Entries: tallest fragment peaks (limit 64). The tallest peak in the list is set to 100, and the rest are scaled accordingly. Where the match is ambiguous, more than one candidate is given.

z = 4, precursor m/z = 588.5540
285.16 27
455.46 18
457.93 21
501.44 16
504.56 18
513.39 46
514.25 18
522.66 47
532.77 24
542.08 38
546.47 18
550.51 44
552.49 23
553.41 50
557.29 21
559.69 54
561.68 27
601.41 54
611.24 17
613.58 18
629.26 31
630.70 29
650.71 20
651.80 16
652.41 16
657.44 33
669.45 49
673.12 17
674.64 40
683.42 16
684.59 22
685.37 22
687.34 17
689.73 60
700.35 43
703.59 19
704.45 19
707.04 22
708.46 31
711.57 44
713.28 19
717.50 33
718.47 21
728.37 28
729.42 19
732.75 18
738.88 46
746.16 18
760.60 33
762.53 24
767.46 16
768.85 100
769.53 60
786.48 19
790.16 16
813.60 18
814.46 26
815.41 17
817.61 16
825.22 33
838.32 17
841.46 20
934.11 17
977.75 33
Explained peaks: nothing assigned
Plausible peptides: no reliable match
Observed mass: 2350.187 Da

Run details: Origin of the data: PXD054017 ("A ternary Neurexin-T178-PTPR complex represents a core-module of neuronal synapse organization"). Organisms in this study: Mus musculus and Rattus norvegicus. The sample: material: brain membrane fraction; treatment: affinity purification with anti-GBRG2; method: Orbitrap Elite, CID top10. The digest was prepared with trypsin. Low-resolution MS/MS; allow 0.5 m/z on fragment masses.